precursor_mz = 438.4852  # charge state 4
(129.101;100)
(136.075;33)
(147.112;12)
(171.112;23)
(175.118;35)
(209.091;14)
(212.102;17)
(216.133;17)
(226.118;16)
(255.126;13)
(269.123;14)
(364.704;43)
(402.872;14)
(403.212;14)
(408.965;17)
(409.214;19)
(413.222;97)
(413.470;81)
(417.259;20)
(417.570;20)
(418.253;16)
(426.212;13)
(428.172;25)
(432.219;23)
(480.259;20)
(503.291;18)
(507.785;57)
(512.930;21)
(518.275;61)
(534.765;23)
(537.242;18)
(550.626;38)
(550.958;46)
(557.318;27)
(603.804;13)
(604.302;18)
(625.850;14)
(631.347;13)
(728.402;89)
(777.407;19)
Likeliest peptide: TPNSTHVASKPQLNTR
Probability correct: 0.99
Calculated mass: 1749.9122 Da | Error: -0.3 ppm | Explained intensity: 60% | Bonds covered: 10 of 15 | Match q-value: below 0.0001 | Protein: Remorin_C domain-containing protein (hpo-32, P91017) | Residues: 207-222
Fragment assignments: 171.112 -> a2, 175.118 -> y1, 364.704 -> y6++, 409.214 -> THVA internal, 413.222 -> y15++++, 413.470 -> y15++++ 13C, 417.570 -> y11+++, 480.259 -> y13+++, 503.291 -> y4, 507.785 -> y9++, 518.275 -> y14+++, 537.242 -> PNSTH internal, 550.626 -> y15+++, 550.958 -> y15+++ 13C, 557.318 -> y10++, 625.850 -> y11++, 631.347 -> y5, 728.402 -> y6

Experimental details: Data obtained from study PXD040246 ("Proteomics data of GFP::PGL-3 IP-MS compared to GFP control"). Species of origin: Caenorhabditis elegans. Sample conditions: material: embryos; treatment: heat stress (26 °C); extract: GFP-Trap immunoprecipitation. The protease here was trypsin. For these measurements the instrument was Orbitrap Exploris 480 and fragmentation was done by HCD.